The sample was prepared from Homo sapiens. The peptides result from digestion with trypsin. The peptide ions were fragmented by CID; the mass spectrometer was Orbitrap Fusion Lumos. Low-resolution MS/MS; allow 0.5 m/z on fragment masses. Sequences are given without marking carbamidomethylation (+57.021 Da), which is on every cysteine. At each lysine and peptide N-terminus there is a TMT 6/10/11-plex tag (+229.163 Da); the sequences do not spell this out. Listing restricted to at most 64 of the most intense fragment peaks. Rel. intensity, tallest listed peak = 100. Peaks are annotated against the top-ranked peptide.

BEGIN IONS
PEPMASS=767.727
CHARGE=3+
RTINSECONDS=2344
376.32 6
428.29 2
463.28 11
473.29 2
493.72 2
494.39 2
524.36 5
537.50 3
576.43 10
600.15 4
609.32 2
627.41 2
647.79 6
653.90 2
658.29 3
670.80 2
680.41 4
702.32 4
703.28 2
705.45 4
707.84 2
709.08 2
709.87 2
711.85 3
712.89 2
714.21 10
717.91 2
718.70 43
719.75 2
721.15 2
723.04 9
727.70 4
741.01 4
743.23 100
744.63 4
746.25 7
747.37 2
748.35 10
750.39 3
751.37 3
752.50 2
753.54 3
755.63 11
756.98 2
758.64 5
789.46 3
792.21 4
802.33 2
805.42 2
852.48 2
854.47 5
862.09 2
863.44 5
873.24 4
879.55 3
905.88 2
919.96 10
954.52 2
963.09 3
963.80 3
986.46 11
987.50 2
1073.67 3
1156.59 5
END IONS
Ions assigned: y1+ (376.32) | y2+ (463.28) | y8++ (524.36) | y3+ (576.43) | y10-H3PO4++ (609.32) | b10-H3PO4++ (627.41) | y10++ (658.29) | y4+ (705.45) | b11++ (711.85) | b12++ (755.63) | b14++ (863.44) | y6+ (879.55) | b15++ (919.96) | b7+ (986.46) | b7+ iso1 (987.50) | b8+ (1073.67) | b9-H3PO4+ (1156.59)
Best candidate: QNQTTAIST(ph)PASSEISK (prob. 95%)
Modified residues: phosphorylation on T9
Bonds covered: 9 of 16
From protein: E3 SUMO-protein ligase RanBP2 (RANBP2, P49792)
Protein's organism: Homo sapiens
Precursor neutral mass: 2300.159 Da